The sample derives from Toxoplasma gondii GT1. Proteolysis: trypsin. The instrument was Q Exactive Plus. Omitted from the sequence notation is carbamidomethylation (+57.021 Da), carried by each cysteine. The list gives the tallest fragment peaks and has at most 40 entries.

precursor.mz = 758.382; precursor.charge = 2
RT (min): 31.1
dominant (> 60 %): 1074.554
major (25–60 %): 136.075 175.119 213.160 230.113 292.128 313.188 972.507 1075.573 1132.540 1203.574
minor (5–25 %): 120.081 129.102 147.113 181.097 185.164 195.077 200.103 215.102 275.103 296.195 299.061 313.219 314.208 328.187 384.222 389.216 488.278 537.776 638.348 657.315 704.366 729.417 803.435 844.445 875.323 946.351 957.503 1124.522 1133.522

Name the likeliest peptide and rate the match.
IAQACGADAAVVVDR [0.99]

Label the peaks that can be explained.
175.12 (y1), 313.19 (b3), 384.22 (b4), 389.22 (y3), 488.28 (y4), 657.32 (y13-H2O++), 729.42 (y7), 844.45 (y8), 972.51 (y10), 1132.54 (y11), 1203.57 (y12)

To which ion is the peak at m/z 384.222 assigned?
The peak at m/z 384.222 is b4: the first 4 residues (IAQA), charge 1+.